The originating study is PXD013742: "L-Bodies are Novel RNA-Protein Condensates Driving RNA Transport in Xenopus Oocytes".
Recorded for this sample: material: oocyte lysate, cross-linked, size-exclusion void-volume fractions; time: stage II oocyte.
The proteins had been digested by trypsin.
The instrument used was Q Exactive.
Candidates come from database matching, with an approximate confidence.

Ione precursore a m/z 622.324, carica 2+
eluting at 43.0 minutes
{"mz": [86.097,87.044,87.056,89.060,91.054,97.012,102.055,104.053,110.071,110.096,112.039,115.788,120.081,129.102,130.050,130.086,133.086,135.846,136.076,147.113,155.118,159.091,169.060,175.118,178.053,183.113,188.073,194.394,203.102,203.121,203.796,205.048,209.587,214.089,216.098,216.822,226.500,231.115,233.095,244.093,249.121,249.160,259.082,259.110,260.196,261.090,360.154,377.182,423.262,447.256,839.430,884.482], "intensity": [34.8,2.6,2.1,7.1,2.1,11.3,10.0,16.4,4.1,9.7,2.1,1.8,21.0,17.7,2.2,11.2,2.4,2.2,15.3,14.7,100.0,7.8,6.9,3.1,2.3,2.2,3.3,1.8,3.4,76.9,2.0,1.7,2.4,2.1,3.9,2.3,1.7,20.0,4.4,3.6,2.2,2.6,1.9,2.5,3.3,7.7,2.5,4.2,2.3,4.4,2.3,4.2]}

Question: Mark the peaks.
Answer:
| m/z | ion |
|---|---|
| 86.10 | immonium L/I |
| 87.06 | immonium N |
| 102.06 | immonium E |
| 104.05 | immonium M |
| 120.08 | immonium F |
| 129.10 | y1-H2O |
| 130.09 | y1-NH3 |
| 136.08 | immonium Y |
| 147.11 | y1 |
| 203.12 | a2 |
| 216.10 | TN internal |
| 231.12 | b2 |
| 233.10 | ME-CO internal |
| 249.12 | FT internal |
| 260.20 | y2 |
| 261.09 | ME internal |
| 360.15 | b3 |
| 377.18 | NVY internal |
| 423.26 | y3 |
| 884.48 | y7 |

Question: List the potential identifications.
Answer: VMEFTNVYIK
Probability correct: 0.98

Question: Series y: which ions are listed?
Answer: y1, y2, y3 and y7.

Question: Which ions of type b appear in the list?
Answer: b2 and b3.

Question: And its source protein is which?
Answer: Embryonic polyadenylate-binding protein A (epabp-a, Q98SP8), residues 187 to 196; it is shared, with other genes numbering 4.

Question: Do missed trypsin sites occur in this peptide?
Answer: No missed sites.